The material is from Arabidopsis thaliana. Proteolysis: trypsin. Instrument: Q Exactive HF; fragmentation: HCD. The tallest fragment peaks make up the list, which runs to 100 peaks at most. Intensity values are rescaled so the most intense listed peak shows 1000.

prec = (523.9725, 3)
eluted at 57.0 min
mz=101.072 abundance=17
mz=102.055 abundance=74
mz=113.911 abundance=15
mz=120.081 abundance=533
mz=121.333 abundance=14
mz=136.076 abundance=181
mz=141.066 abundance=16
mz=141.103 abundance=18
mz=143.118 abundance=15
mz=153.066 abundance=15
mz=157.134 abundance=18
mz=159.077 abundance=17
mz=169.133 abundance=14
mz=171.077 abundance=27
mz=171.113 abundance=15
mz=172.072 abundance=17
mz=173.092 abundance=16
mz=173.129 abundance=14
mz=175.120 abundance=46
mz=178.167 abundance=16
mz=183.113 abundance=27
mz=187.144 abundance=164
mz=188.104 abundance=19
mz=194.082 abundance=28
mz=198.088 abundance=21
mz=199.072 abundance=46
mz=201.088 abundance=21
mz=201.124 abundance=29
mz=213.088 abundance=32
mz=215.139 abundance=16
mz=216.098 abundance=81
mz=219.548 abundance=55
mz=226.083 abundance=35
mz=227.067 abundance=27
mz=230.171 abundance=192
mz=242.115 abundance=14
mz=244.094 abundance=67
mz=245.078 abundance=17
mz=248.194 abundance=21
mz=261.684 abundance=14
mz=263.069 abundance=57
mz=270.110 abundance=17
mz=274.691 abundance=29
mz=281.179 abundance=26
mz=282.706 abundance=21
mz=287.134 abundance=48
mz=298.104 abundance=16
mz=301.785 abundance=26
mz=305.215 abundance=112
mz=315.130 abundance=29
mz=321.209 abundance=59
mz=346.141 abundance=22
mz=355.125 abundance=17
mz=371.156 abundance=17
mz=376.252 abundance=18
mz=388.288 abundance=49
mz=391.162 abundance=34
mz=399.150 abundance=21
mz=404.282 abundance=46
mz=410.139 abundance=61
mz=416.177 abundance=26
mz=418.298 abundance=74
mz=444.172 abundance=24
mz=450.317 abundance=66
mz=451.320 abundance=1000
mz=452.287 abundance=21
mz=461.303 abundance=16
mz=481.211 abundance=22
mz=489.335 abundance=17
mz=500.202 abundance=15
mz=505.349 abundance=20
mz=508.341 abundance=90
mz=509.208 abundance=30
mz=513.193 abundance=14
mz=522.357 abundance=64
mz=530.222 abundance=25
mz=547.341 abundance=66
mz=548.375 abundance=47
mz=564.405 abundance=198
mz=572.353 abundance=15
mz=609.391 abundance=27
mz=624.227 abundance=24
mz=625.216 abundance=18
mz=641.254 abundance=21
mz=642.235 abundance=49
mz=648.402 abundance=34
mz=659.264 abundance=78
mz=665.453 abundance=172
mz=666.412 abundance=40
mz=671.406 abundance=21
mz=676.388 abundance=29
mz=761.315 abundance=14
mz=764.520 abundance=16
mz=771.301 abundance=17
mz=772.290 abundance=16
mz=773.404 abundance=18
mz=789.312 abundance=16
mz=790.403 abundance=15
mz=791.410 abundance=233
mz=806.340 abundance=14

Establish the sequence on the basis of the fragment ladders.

Precursor (3+) at m/z 523.9725: neutral mass 1568.896 Da.

y ladder, read from the C-terminal end, beginning with water plus a proton (19.018):
y1 451.320: +432.302 = K(+304.21)
y2 522.357: +71.037 = A
y3 609.391: +87.034 = S
y4 666.412: +57.021 = G
From the last y ion to the whole peptide (MH+): 903.49 = an unresolved gap

With a proton (1.007) as the starting point, the b ladder from the N-terminus reads:
b1 418.298: +417.291 = L/I with the terminal +304.21
b2 547.341: +129.043 = E
b3 676.388: +129.047 = E
b4 791.410: +115.022 = D

Between the cleavages of b 791.410 and y 666.412, by the precursor mass: 113.09 = L/I

The sequence assigned to this spectrum is (tmtpro)-LEEDLGSAK(tmtpro), and its computed mass is 1568.891 Da. The ladders do not distinguish L from I.

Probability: 0.99
Annotated peaks:
* 451.320 = y1
* 791.410 = b4
* 305.215 = whole tag
* 216.098 = GSA internal
* 102.055 = E immonium
* 418.298 = b1
* 547.341 = b2
* 522.357 = y2
* 666.412 = y4
* 648.402 = y4-H2O
* 676.388 = b3
* 609.391 = y3
* 198.088 = GSA-H2O internal
* 773.404 = b4-H2O
* 261.684 = y2++